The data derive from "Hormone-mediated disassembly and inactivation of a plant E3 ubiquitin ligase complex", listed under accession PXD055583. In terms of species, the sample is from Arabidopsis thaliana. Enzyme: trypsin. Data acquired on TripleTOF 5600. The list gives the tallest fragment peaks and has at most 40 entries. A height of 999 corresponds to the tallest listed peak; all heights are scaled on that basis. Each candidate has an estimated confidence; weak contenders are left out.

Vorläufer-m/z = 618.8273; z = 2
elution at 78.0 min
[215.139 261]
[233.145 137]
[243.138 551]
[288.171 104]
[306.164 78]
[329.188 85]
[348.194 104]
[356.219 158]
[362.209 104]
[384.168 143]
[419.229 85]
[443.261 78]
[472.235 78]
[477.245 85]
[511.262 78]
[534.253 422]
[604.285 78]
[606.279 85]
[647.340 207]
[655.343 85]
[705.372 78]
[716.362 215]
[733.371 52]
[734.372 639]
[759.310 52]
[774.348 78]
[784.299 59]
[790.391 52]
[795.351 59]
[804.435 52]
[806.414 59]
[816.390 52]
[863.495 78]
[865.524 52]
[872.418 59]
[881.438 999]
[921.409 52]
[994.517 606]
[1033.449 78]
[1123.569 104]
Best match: LEIFSLGDQSK
Confidence: very strong
Chemical formula: C55H89N13O19 | Monoisotopic mass: 1235.6398 Da | Error: +0.2 ppm | Matched intensity: 67% | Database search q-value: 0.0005 | Source protein: Sec1 family domain-containing protein MIP3 (MIP3, F4IP69) | Position in protein: 267-277 | Order taken from the database: G7-D8, Q9-K11
Identified fragments:
y3: 362.209
y5: 534.253
y6: 647.340
y7: 734.372
y8: 881.438
y9: 994.517
y10: 1123.569
b2: 243.138
b3: 356.219
y7-H2O: 716.362
a2: 215.139
internal IFS: 348.194